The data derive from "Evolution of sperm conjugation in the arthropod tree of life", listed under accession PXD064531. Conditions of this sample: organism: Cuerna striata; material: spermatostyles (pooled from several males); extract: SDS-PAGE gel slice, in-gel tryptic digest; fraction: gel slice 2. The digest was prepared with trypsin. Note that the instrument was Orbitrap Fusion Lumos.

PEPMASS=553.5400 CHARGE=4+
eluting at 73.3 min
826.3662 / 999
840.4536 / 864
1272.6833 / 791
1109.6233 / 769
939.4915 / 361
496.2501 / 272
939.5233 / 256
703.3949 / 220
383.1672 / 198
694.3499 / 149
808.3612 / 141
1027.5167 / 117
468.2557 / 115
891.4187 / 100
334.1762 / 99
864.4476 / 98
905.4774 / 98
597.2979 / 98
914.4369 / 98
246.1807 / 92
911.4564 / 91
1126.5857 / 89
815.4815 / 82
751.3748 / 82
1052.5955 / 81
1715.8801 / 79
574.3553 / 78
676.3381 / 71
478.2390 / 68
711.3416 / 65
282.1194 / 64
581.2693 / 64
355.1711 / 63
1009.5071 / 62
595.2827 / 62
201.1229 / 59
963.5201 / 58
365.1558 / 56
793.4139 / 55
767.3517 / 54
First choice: TGSHITGGDIYGIVHENTLVK (confidence 0.99)
Monoisotopic mass: 2210.1331 Da
Cleavages seen: 13 of 20
Protein: H(+)-transporting two-sector ATPase (g.32260, A0A1B6FJR4)
Position in protein: 139-159
Ions assigned: y2 = 246.18; y5 = 574.36; y6 = 703.39; y7 = 840.45; y8 = 939.52; y9 = 1052.60; y10 = 1109.62; y11 = 1272.68; y16 = 1715.88; b4 = 383.17; b5 = 496.25; b6 = 597.30; b8 = 711.34; b9 = 826.37; b4-H2O = 365.16; b5-H2O = 478.24; b9-H2O = 808.36; a4 = 355.17; a5 = 468.26; GSH internal = 282.12; IYG internal = 334.18